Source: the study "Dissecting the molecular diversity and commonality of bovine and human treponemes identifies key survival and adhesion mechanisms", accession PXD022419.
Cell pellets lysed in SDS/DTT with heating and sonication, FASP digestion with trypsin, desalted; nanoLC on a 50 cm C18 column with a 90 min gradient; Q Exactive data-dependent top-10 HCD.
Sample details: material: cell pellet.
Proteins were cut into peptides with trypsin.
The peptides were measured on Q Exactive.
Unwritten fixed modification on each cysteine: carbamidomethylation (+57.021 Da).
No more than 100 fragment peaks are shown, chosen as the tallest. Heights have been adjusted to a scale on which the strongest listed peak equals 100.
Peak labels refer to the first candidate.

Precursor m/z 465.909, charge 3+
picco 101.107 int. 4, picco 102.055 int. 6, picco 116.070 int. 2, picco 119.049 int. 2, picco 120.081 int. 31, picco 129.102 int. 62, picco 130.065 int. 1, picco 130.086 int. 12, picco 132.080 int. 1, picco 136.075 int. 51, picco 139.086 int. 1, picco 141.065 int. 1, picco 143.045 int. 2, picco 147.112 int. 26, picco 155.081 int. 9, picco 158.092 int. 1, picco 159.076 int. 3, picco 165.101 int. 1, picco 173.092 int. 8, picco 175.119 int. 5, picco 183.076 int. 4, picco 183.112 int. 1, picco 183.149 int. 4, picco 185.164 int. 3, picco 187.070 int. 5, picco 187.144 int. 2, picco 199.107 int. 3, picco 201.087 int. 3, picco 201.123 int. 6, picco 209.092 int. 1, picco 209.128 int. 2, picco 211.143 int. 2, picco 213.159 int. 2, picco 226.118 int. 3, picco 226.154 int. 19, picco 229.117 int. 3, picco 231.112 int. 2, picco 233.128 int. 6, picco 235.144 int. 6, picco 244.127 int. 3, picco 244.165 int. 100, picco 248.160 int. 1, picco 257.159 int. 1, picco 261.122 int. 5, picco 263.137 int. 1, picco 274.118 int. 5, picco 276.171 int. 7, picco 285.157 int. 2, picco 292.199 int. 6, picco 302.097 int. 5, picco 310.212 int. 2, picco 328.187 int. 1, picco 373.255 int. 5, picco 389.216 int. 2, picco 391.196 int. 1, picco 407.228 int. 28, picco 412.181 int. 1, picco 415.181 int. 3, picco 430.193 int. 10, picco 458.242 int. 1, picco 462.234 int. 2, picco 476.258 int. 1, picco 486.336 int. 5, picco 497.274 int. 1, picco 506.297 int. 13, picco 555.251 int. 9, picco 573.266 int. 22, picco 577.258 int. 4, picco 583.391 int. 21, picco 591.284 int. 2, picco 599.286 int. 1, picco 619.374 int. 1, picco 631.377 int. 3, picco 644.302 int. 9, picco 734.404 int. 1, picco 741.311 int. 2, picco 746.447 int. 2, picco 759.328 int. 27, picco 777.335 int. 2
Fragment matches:
- K immonium, 101.107
- a(1), 102.055
- F immonium, 120.081
- y(1)-H2O, 129.102
- y(1)-NH3, 130.086
- Y immonium, 136.075
- y(1), 147.112
- int. DA-CO, 159.076
- a(2), 173.092
- b(2)-H2O, 183.076
- int. IV-CO, 185.164
- int. DA, 187.070
- b(2), 201.087
- int. DI-CO, 201.123
- int. IV, 213.159
- y(2)-H2O, 226.154
- int. DI, 229.117
- int. YP-CO, 233.128
- int. VY-CO, 235.144
- int. KD, 244.127
- y(2), 244.165
- int. YP, 261.122
- int. VY, 263.137
- int. FK, 276.171
- int. DAD, 302.097
- int. DIV, 328.187
- y(3)-H2O, 389.216
- int. FKD, 391.196
- y(3), 407.228
- int. DADI, 415.181
- int. KDAD, 430.193
- b(4)-H2O, 458.242
- int. AFKD, 462.234
- b(4), 476.258
- y(4), 506.297
- b(5)-H2O, 573.266
- b(5), 591.284
- y(5), 619.374
- b(6)-H2O, 644.302
- y(6), 734.404
- b(7)-H2O, 759.328
- b(7), 777.335
Best hit: EAFKDADIVYPK (confident, 99%)
Mods: none
Calculated mass: 1394.7082 Da
Bonds covered: 9 of 11
Observed mass: 1394.705 Da